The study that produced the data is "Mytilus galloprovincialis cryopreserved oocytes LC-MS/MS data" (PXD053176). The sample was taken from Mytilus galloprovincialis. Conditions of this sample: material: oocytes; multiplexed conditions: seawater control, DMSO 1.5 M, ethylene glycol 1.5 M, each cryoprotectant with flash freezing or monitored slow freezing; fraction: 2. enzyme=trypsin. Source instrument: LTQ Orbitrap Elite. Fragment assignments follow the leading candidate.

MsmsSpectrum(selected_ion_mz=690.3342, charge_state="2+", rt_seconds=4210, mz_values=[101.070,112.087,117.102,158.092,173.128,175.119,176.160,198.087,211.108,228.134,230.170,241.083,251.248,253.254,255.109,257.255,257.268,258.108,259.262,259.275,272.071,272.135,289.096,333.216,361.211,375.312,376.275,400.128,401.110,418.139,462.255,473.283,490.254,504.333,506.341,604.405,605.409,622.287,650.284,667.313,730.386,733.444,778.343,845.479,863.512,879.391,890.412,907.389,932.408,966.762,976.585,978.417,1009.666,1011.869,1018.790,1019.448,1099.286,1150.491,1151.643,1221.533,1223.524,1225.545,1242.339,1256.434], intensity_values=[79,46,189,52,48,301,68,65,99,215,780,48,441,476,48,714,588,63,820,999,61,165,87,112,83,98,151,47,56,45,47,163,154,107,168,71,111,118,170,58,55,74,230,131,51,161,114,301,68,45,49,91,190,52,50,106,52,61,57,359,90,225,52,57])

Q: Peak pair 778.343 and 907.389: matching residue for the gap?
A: It works out to 129.046, which fits glutamate (E) (residue mass 129.043).

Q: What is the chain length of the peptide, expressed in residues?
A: Number of residues: 9.

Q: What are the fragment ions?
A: 175.119 -> y1+, 473.283 -> y4+, 730.386 -> y6+, 890.412 -> y7+, 1019.448 -> y8+, 361.211 -> b1+, 490.254 -> b2+, 650.284 -> b3+, 778.343 -> b4+, 907.389 -> b5+, 978.417 -> b6+, 158.092 -> y1-NH3+, 272.135 -> y2-NH3+, 333.216 -> a1+, 462.255 -> a2+, 622.287 -> a3+, 879.391 -> a5+, 400.128 -> int. EC(+57.02)Q-H2O, 418.139 -> int. EC(+57.02)Q, 101.070 -> Q immonium, 112.087 -> R-NH3 immonium, 230.170 -> tag ion

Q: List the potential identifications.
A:
- (+229.16)-MEC(+57.02)QEALNR, firm

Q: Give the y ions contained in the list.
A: y1, y4, y6, y7 and y8.

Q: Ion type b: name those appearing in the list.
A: b1, b2, b3, b4, b5 and b6.

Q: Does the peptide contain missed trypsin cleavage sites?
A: Missed sites: 0.

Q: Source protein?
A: Nuclear pore complex protein Nup155 (MGAL_10B005995, A0A8B6DAY6), residues 1128 to 1136.